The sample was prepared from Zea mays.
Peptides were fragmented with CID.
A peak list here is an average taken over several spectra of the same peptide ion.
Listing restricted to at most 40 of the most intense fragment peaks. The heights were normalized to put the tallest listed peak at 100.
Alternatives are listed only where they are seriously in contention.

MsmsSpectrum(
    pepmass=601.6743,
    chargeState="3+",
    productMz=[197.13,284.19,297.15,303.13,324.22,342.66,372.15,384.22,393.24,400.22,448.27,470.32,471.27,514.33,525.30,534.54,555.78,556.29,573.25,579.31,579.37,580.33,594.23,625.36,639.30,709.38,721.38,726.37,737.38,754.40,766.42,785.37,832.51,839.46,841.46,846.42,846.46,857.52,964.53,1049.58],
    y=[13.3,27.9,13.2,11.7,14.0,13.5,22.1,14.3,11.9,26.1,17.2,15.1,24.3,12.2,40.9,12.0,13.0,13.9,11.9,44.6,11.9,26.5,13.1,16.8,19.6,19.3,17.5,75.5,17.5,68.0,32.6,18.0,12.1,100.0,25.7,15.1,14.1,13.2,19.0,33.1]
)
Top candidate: IGLVNQEPLLFMTSIK, 90%
Chemical formula: C83H139N19O23S
Matched intensity: 54%
Bond coverage: 7 of 15
Residues whose order the peaks leave open: I1-L3, V4-Q6, P8-L9, T13-K16
Assigned peaks: y4 at 448.27 | y5 +M at 579.31 | y6 +F at 726.37 | y7 +L at 839.46 | y9 +PL at 1049.58 | y9++ at 525.30 | b3 +IGL at 284.19 | b6 +VNQ at 625.36 | b7 +E at 754.40 | b9 +PL at 964.53 | b7-NH3 at 737.38 | int. PLL at 324.22 | int. NQE at 372.15 | int. GLVN at 384.22